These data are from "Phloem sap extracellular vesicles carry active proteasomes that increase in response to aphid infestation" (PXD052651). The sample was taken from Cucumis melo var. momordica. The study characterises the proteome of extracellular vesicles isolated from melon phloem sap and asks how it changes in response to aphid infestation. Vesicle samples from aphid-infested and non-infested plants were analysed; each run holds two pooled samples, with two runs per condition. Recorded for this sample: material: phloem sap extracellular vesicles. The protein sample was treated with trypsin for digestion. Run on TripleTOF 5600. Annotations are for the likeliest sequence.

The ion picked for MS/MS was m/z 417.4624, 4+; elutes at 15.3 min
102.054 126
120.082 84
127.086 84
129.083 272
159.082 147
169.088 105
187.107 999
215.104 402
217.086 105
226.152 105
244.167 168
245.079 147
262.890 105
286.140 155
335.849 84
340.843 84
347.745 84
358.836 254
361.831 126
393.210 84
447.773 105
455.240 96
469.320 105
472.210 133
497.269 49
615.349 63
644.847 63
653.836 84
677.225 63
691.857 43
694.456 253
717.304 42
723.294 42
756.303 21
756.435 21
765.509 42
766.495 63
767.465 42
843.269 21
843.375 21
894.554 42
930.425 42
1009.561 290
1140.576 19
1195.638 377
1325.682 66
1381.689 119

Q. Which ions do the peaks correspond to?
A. y(2) at 244.167 | y(4) at 469.320 | y(6) at 694.456 | y(7) at 765.509 | y(8) at 894.554 | y(8)^2 at 447.773 | y(9) at 1009.561 | y(11) at 1195.638 | y(13) at 1381.689 | b(2) at 215.104 | b(3) at 286.140 | b(5) at 472.210 | y(12)-H2O^2 at 653.836 | a(2) at 187.107 | internal ED at 245.079 | imm. E at 102.054

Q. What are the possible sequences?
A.
1) DVAGEGEDEAPKPKPK: firm

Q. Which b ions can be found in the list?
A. b2, b3 and b5.

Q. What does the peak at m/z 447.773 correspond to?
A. The ion at m/z 447.773 is y(8)^2, corresponding to the last 8 residues (EAPKPKPK), charge 2+.

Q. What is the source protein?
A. Elongation factor 1-gamma-like (E5676_scaffold14G00810, A0A5D3DRU3), residues 333 to 348.

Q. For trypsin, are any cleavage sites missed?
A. Zero.